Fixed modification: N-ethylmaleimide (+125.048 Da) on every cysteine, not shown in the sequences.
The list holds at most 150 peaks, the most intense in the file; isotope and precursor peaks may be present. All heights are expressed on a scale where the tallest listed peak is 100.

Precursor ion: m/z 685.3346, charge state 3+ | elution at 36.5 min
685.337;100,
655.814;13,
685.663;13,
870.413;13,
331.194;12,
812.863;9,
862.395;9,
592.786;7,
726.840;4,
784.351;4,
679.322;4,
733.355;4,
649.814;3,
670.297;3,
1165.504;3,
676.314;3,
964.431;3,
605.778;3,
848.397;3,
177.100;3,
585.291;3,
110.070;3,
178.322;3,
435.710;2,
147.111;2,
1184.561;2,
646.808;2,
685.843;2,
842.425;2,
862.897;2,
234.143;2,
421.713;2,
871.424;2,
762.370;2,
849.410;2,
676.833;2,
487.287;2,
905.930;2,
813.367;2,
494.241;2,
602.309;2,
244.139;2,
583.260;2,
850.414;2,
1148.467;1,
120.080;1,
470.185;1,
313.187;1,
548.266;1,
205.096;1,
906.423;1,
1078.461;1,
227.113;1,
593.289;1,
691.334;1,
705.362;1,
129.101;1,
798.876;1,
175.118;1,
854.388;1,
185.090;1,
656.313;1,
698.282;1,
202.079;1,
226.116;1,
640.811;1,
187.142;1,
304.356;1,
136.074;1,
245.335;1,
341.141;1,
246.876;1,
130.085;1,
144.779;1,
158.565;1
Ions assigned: y(1) +K (147.11) | y(2) +S (234.14) | y(3) +P (331.19) | y(5) +GV (487.29) | y(6) +D (602.31) | y(11) (1184.56) | y(11)(2+) (592.79) | y(17)(2+) (905.93) | b(2) +SR (244.14) | b(7) (733.36) | b(8) +H (870.41) | b(8)(2+) (435.71) | b(10)(2+) +PQ (548.27) | b(11)(2+) +D (605.78) | b(12)(2+) +E (670.30) | b(13)(2+) +L (726.84) | b(14)(2+) +D (784.35) | b(15)(2+) +G (812.86) | b(16)(2+) +V (862.40) | y(1)-H2O (129.10) | y(1)-NH3 (130.09) | y(3)-H2O (313.19) | y(16)-H2O(2+) (848.40) | b(2)-NH3 (227.11) | a(7) (705.36) | precursor-H2O(3+) (679.32) | int. PS (185.09) | int. PQ (226.12) | int. PQD (341.14) | int. PQDE (470.19) | imm H (110.07) | imm F (120.08) | y(11)(2+) iso1 (593.29) | b(15)(2+) iso1 (813.37) | b(16)(2+) iso1 (862.90)
Call: SRPGSTFHPQDELDGVPSK
Probability: 99%
Modified residues: none | Chemical formula: C88H136N26O31 | Mass error: -2.2 ppm | Explained intensity: 37% | Bonds covered: 12 of 18 | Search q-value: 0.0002 | Specificity: one end was not made by the enzyme

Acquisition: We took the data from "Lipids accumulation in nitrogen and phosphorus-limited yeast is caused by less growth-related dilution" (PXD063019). Organisms in this study: Yarrowia lipolytica and Rhodotorula toruloides. Experimental condition: strain: IFO0880; material: cells; method: label-free data-dependent acquisition, Orbitrap Fusion Lumos. The enzyme used for digestion was trypsin. These are HCD spectra.